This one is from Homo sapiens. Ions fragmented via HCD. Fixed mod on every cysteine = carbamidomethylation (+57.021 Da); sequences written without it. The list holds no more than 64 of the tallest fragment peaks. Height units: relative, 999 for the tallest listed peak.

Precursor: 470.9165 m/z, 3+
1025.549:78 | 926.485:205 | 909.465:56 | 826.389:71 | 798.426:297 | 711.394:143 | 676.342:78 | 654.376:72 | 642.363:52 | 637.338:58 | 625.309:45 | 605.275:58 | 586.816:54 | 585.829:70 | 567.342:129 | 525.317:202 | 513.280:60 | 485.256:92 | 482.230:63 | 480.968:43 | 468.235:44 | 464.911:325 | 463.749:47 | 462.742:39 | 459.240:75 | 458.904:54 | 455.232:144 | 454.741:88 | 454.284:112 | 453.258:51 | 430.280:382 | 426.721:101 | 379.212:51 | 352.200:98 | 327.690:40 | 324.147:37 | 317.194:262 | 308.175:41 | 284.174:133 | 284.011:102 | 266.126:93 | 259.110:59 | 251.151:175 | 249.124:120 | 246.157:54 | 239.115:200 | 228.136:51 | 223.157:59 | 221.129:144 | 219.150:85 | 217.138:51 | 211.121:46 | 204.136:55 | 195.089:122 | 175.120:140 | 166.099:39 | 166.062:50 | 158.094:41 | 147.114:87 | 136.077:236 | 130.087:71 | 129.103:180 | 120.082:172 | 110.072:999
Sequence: HTFVQSGSHLAAR
Match probability: 0.99
Molecular formula: C61H95N21O18; Calculated monoisotopic mass: 1409.7164 Da; Explained intensity: 67%; Bonds covered: 12 of 12; Protein match: Catalase (CAT, P04040); Location: 510-522; Species: Homo sapiens
Assigned peaks:
- 110.07: Imm-H
- 120.08: Imm-F
- 158.09: y1-NH3+
- 175.12: y1+
- 211.12: a2+
- 221.13: internal TF-CO
- 223.16: internal HL-CO
- 228.14: internal VQ
- 239.12: b2+
- 246.16: y2+
- 249.12: internal TF
- 251.15: internal HL
- 284.17: y5++
- 317.19: y3+
- 327.69: y6++
- 430.28: y4+
- 454.74: y9-H2O++
- 455.23: y9-NH3++
- 463.75: y9++
- 464.91: prec-H2O+++
- 482.23: b9-H2O++
- 485.26: b4+
- 513.28: y10++
- 567.34: y5+
- 586.82: y11++
- 637.34: y12++
- 654.38: y6+
- 711.39: y7+
- 798.43: y8+
- 826.39: b8-H2O+
- 909.47: y9-NH3+
- 926.49: y9+
- 1025.55: y10+